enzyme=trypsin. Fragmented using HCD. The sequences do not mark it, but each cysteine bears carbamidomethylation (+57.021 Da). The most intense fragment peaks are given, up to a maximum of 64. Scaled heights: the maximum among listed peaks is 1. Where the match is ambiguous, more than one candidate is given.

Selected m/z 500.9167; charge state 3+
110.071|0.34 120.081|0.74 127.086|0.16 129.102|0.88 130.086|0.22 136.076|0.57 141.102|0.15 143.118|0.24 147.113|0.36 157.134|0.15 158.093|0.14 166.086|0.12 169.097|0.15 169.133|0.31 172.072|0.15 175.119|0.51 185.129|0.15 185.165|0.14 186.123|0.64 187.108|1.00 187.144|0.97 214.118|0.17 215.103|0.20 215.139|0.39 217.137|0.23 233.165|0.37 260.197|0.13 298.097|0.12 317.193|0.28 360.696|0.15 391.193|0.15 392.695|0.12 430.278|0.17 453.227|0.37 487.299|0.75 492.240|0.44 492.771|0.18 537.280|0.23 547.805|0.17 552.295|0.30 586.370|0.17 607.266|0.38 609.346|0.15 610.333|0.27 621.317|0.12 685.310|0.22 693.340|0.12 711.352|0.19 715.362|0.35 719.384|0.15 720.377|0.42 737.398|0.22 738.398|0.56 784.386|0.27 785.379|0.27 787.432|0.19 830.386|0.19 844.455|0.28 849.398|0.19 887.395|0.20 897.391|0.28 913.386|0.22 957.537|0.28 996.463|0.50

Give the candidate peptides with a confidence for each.
NVYKFELDTSER 99%

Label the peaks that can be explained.
120.081 imm. F, 136.076 imm. Y, 158.093 y1-NH3, 175.119 y1, 186.123 a2, 214.118 b2, 391.193 y3, 492.240 y4, 607.266 y5, 849.398 y7, 996.463 y8

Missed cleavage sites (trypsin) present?
missed=1; after K4.

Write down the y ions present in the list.
y1, y3, y4, y5, y7 and y8.

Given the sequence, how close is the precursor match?
The expected m/z is 500.9158, making the error +1.8 ppm.

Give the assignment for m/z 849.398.
m/z 849.398 = y7; the last 7 residues (ELDTSER), charge 1+.